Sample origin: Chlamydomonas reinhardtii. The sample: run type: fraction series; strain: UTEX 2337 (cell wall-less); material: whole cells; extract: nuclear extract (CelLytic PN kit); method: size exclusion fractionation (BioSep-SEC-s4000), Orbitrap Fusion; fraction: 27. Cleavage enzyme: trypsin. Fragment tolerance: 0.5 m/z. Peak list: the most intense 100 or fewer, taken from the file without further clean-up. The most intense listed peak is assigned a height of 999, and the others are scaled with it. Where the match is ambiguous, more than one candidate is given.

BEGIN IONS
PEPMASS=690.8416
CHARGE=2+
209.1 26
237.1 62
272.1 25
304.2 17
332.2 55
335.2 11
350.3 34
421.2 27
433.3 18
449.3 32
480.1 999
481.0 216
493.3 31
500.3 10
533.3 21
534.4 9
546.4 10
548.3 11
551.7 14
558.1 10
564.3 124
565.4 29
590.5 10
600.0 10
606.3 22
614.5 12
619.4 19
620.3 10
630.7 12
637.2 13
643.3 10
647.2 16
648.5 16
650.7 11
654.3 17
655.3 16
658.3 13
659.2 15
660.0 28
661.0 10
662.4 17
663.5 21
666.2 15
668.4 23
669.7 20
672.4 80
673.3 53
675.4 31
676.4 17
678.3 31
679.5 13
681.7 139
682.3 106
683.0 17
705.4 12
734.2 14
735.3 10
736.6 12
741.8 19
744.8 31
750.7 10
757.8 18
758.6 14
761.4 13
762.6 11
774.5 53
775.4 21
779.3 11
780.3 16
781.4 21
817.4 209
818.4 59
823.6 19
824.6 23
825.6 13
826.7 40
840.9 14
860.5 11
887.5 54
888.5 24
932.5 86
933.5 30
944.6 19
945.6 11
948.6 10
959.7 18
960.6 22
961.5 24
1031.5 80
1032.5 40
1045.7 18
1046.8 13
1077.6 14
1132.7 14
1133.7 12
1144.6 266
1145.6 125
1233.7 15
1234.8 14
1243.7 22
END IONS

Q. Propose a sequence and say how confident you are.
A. {"HVLVDPTADEER": "99%"}

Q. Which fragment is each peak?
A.
| m/z | ion |
|---|---|
| 209.1 | a2 |
| 237.1 | b2 |
| 332.2 | b3-H2O |
| 350.3 | b3 |
| 449.3 | b4 |
| 564.3 | b5 |
| 565.4 | b5 M+1 |
| 681.7 | p-H2O++ |
| 817.4 | y7 |
| 818.4 | y7 M+1 |
| 932.5 | y8 |
| 933.5 | y8 M+1 |
| 1031.5 | y9 |
| 1032.5 | y9 M+1 |
| 1144.6 | y10 |
| 1145.6 | y10 M+1 |
| 1243.7 | y11 |